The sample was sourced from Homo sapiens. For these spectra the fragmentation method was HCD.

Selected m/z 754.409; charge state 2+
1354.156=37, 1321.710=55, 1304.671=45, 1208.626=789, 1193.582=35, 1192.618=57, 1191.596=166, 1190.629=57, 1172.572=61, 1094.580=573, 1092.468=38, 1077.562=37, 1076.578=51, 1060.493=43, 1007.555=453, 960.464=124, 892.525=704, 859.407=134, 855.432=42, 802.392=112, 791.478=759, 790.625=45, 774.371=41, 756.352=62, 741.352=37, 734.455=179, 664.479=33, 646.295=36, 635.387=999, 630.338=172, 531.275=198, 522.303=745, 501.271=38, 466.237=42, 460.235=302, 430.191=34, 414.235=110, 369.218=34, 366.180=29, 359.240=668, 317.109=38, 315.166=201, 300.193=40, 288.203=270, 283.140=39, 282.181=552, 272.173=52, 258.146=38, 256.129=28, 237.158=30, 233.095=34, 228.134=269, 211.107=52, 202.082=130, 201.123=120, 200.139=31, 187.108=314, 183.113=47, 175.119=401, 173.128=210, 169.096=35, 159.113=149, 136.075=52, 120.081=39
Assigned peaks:
175.119,y1 +R
288.203,y2 +L
359.240,y3 +A
522.303,y4 +Y
635.387,y5 +L
734.455,y6 +V
791.478,y7 +G
892.525,y8 +T
1007.555,y9 +N[Deamidated]
1094.580,y10 +S
1208.626,y11 +N
1321.710,y12 +I
187.108,b2 +VS
300.193,b3 +I
414.235,b4 +N
501.271,b5 +S
1076.578,y10-H2O
1077.562,y10-NH3
1191.596,y11-NH3
169.096,b2-H2O
282.181,b3-H2O
756.352,b8-H2O
159.113,a2
173.128,SI-CO internal
183.113,SI-H2O internal
200.139,IN-CO internal
201.123,SI internal
202.082,NS internal
228.134,IN internal
258.146,TGV internal
315.166,SIN internal
317.109,NSN[Deamidated] internal
430.191,INSN[Deamidated] internal
136.075,imm. Y
Rank 1: VSINSN[Deamidated]TGVLYALR
How sure: 99%
Molecular formula: C66H110N18O22 | Theoretical neutral mass: 1506.8042 Da | Intensity explained: 82% | Cleavages seen: 12 of 13 | Source protein: Protocadherin gamma-A3 (PCDHGA3, Q9Y5H0) | Residues: 505-518 | Taxon: Homo sapiens | Measured neutral mass: 1506.803 Da